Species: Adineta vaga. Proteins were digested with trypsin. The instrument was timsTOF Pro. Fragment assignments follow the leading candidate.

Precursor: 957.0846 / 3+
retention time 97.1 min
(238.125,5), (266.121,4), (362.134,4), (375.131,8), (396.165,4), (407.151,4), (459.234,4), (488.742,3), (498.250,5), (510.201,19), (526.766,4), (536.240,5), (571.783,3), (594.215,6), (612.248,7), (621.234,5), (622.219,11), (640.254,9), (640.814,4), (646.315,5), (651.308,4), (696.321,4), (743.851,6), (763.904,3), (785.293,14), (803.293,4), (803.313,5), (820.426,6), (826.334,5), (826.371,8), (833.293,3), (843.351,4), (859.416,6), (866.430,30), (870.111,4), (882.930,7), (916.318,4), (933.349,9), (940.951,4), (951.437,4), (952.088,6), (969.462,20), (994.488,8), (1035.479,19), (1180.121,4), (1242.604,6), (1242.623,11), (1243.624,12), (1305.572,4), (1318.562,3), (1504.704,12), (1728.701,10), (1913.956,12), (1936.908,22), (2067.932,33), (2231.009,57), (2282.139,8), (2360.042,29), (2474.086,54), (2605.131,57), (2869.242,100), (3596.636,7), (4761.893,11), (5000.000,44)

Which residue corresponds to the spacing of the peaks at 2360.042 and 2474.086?
The match is asparagine (N): gap 114.044, residue mass 114.043.

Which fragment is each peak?
866.430	y6
994.488	y7
1242.604	y9
1504.704	y11
882.930	y13++
1936.908	y15
2067.932	y16
2231.009	y17
2360.042	y18
2474.086	y19
2605.131	y20
510.201	b4
933.349	b7
1728.701	b14
743.851	y11-H2O++
621.234	b5-H2O
622.219	b5-NH3
916.318	b7-NH3
2869.242	precursor
375.131	MNE internal

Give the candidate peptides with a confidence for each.
TYMNEYMGDFIFDTFQPFYFHR
ID confidence: confident